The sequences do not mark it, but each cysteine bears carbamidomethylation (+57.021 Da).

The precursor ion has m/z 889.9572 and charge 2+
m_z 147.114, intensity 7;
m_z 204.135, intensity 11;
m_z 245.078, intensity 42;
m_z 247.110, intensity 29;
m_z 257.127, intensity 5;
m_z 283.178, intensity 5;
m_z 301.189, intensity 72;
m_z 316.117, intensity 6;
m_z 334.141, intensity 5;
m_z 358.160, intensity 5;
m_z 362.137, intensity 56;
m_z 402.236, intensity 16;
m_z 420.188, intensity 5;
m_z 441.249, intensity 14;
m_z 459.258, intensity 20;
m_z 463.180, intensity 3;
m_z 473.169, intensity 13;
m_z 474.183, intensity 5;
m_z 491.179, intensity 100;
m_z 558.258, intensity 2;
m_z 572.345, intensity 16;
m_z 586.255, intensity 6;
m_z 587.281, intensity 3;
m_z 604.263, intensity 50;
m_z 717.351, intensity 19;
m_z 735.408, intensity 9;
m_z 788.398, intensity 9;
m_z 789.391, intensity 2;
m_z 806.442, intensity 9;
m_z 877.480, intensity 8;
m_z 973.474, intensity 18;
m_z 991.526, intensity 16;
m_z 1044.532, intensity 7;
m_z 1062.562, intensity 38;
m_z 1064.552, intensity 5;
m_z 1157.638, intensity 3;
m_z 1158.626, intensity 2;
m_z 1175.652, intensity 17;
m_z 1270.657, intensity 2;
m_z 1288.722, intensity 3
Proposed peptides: unidentified
Observed mass: 1777.900 Da

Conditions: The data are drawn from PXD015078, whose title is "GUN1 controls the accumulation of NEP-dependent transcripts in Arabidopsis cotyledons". The specimen is from Arabidopsis thaliana. Conditions of this sample: strain: Col-0; genotype: wild type; material: seedlings (cotyledons); treatment: lincomycin; time: 6 days after sowing; extract: soluble protein fraction. The digest was prepared with trypsin. Analysis was carried out on Q Exactive.